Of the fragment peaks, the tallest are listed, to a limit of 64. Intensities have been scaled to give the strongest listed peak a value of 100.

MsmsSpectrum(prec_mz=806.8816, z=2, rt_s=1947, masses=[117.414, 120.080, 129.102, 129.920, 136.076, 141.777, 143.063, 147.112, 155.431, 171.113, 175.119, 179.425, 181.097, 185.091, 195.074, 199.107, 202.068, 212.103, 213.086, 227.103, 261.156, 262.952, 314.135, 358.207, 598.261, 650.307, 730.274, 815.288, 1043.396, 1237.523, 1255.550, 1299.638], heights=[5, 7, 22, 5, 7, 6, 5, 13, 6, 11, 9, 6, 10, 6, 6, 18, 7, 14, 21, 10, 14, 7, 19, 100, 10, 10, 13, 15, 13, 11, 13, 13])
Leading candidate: TPDPEC[Carbamidomethyl]DLDIVPNK
Posterior probability: 0.95
Modified residues: carbamidomethylation on C6 | Elemental formula: C68H109N17O26S | Theoretical neutral mass: 1611.7450 Da | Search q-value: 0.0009 | From protein: 3-oxoacyl-[acyl-carrier-protein] synthase 2 (fabF, E6MHX3) | Species: Pseudoramibacter alactolyticus | Neutral mass: 1611.749 Da
What each peak is: 129.102: y1-H2O; 147.112: y1; 171.113: a2; 181.097: b2-H2O; 185.091: internal PD-CO; 199.107: b2; 212.103: internal PN; 213.086: internal PD; 227.103: internal PE; 261.156: y2; 314.135: b3; 358.207: y3; 650.307: y11++; 730.274: internal PEC[Carbamidomethyl]DLD; 815.288: b7; 1043.396: b9; 1237.523: b11-H2O; 1255.550: b11; 1299.638: y11

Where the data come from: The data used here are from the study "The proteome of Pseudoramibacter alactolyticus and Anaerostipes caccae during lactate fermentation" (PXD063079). The study covers Anaerostipes caccae and Pseudoramibacter alactolyticus. Sample conditions: material: cells; time: mid-exponential phase. The peptides come from proteins digested with trypsin. Setup: Q Exactive, HCD.